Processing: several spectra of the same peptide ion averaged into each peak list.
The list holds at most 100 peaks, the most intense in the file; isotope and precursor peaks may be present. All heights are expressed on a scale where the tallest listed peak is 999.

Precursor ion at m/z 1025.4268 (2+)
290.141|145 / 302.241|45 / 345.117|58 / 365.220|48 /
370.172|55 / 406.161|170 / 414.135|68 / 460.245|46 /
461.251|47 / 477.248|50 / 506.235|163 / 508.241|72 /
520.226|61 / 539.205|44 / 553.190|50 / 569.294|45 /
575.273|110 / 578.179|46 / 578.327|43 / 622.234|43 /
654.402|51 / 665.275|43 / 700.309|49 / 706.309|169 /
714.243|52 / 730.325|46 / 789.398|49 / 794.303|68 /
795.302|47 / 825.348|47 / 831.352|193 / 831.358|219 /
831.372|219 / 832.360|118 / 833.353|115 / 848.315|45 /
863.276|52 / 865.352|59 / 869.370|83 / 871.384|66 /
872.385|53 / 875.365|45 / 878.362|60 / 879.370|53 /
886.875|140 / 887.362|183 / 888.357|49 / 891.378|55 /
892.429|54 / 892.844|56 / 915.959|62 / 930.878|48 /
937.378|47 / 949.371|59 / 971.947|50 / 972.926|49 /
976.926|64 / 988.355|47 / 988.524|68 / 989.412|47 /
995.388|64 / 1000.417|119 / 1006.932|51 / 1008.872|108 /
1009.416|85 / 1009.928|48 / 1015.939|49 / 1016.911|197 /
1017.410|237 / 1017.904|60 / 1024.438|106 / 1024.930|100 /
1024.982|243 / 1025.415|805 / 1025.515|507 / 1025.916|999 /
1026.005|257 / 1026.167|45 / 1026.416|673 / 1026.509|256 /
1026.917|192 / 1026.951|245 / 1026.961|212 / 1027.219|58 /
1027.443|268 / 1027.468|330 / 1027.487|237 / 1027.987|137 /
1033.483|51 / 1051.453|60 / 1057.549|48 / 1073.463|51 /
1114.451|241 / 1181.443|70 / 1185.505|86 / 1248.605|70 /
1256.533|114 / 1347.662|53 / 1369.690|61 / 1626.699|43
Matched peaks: 290.14: y2 +DR, 460.25: y4 +GI, 575.27: y5 +D, 706.31: y6 +M, 869.37: y7 +Y, 1000.42: y8 +M, 1114.45: y9 +N, 1185.51: y10 +A, 1256.53: y11 +A, 886.88: y15^2+, 406.16: b3 +YNQ, 665.28: b5 +VC[Carbamidomethyl], 794.30: b6 +E, 865.35: b7 +A, 1181.44: b10 +ANM, 1626.70: y14-H2O, 878.36: y15-NH3^2+, 848.32: b7-NH3, 1016.91: precursor-NH3^2+, 1025.42: precursor^2+, 795.30: b6 isotope, 887.36: y15^2+ isotope, 1017.41: precursor-NH3^2+ isotope, 1017.90: precursor-NH3^2+ 2nd isotope, 1025.92: precursor^2+ isotope, 1026.42: precursor^2+ 2nd isotope, 1026.92: precursor^2+ 3rd isotope
Suggested sequence: YNQVC[Carbamidomethyl]EAANMYMDGIDR (confidence 0.99)
Elemental formula: C84H128N24O30S3 | Calculated monoisotopic mass: 2048.8390 Da | Explained intensity: 43% | Cleavages seen: 12 of 16

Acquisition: The origin of the sample is Zea mays. Tandem mass spectra were obtained by CID.